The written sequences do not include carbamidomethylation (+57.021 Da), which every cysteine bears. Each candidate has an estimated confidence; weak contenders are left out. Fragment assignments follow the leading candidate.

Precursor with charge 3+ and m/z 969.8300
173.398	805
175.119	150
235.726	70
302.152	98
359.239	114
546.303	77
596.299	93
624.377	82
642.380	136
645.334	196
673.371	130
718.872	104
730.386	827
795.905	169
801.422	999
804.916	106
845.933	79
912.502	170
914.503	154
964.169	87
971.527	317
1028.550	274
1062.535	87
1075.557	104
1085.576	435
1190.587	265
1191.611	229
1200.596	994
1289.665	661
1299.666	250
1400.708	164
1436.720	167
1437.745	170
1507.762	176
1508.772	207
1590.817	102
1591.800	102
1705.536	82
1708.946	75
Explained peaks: 175.119 is y1 +R; 359.239 is y3 +AI; 673.371 is y6 +QAD; 730.386 is y7 +G; 801.422 is y8 +A; 914.503 is y9 +I; 971.527 is y10 +G; 1028.550 is y11 +G; 1085.576 is y12 +G; 1200.596 is y13 +D; 1299.666 is y14 +V; 1400.708 is y15 +T; 912.502 is b8; 1075.557 is b9 +Y; 1190.587 is b10 +D; 1289.665 is b11 +V; 645.334 is b11²⁺; 1436.720 is b12 +F; 718.872 is b12²⁺; 1507.762 is b13 +A; 804.916 is b14²⁺ +T; 1590.817 is b14-H2O; 1591.800 is b14-NH3; 795.905 is b14-H2O²⁺; 845.933 is b15-NH3²⁺; 1508.772 is b13+i
Leading candidate: KVVELDEVYDVFATVDGGGIAGQADAIR (very high)
Elemental formula: C128H203N33O44; Theoretical neutral mass: 2906.4662 Da; Species: Ferrimicrobium acidiphilum; Cleavage: one end was not made by the enzyme; Order not fixed by the main ion series: K1-V8, Q23-D25, A26-I27

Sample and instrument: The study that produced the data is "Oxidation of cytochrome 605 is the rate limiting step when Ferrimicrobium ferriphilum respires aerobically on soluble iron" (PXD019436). The origin of the sample is Ferrimicrobium acidiphilum DSM 19497. Recorded for this sample: run type: fraction series; strain: DSM 19497; material: cells; fraction: basic reverse phase fraction 11. Protease used: trypsin. The instrument was Orbitrap Fusion, and the fragmentation method was HCD.